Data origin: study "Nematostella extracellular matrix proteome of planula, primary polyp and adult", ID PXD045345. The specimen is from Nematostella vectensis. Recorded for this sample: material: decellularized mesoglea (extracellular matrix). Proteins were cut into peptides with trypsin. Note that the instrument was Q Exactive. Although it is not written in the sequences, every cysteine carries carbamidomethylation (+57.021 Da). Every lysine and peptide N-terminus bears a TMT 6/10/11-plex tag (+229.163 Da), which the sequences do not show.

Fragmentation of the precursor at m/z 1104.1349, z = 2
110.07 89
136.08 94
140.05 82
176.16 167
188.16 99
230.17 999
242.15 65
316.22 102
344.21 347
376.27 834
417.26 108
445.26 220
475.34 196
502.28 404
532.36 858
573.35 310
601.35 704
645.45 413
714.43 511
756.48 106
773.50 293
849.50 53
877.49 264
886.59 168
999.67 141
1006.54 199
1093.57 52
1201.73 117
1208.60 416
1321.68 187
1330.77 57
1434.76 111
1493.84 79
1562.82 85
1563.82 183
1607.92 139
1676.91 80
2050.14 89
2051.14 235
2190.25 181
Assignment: NTGVLYESDIIQIGVK
Confidence: very strong, 99%
Chemical formula: C94[13C]8H169N21[15N]2O30
Calculated mass: 2206.2615 Da
Share of listed intensity explained: 86%
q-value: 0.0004
Assigned peaks:
* 136.08 = imm. Y
* 230.17 = tag ion
* 242.15 = internal-IQ
* 316.22 = a1
* 344.21 = b1
* 376.27 = y1
* 417.26 = a2
* 445.26 = b2
* 475.34 = y2
* 502.28 = b3
* 532.36 = y3
* 573.35 = a4
* 601.35 = b4
* 645.45 = y4
* 714.43 = b5
* 756.48 = y5-NH3
* 773.50 = y5
* 849.50 = a6
* 877.49 = b6
* 886.59 = y6
* 999.67 = y7
* 1006.54 = b7
* 1093.57 = b8
* 1201.73 = y9
* 1208.60 = b9
* 1321.68 = b10
* 1330.77 = y10
* 1434.76 = b11
* 1493.84 = y11
* 1562.82 = b12